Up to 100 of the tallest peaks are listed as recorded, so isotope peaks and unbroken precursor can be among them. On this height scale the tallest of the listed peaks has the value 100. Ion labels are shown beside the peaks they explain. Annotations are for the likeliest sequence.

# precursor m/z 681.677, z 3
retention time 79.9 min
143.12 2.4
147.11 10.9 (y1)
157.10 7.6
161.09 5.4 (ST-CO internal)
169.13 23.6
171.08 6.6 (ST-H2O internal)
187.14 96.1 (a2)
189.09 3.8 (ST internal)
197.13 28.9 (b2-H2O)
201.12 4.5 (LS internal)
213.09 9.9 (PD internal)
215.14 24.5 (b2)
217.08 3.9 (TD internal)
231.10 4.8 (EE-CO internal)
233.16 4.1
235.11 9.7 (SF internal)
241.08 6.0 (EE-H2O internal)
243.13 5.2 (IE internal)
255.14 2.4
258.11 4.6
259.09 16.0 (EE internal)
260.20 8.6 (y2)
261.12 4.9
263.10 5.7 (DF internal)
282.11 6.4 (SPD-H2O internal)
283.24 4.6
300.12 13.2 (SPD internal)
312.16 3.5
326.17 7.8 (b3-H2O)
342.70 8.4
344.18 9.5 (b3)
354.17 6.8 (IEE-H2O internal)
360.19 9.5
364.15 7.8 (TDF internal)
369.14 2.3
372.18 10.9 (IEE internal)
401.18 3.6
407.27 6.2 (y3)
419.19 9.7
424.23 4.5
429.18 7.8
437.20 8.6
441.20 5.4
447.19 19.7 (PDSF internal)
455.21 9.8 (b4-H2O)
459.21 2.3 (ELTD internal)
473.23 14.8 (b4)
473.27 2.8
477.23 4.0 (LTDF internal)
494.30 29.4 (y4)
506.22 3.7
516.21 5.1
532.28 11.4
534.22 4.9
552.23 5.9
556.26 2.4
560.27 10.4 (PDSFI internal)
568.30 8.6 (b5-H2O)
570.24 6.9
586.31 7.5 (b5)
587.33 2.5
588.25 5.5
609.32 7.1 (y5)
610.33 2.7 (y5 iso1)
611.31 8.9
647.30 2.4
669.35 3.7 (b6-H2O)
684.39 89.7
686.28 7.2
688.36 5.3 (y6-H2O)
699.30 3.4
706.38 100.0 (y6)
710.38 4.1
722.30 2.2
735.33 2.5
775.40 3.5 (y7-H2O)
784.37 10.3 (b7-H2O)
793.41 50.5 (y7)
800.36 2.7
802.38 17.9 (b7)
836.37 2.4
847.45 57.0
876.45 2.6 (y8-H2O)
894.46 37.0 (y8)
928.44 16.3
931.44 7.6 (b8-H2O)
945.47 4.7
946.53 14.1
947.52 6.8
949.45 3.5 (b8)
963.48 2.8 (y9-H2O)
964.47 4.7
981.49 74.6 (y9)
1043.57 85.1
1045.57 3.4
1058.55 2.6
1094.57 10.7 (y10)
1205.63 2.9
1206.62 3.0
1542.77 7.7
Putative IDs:
1) TIEELTDFLSTSPDSFIK - 99%
Modifications: none; Molecular formula: C92H143N19O33; Theoretical neutral mass: 2042.0096 Da; Intensity explained: 60%; Precursor neutral mass: 2042.009 Da; Order not fixed by the main ion series: T1-I2, T6-D7

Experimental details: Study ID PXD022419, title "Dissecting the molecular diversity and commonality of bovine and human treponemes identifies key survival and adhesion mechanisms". Sample details: organism: Treponema phagedenis; material: cell pellet. Protease: trypsin. MS used: Q Exactive.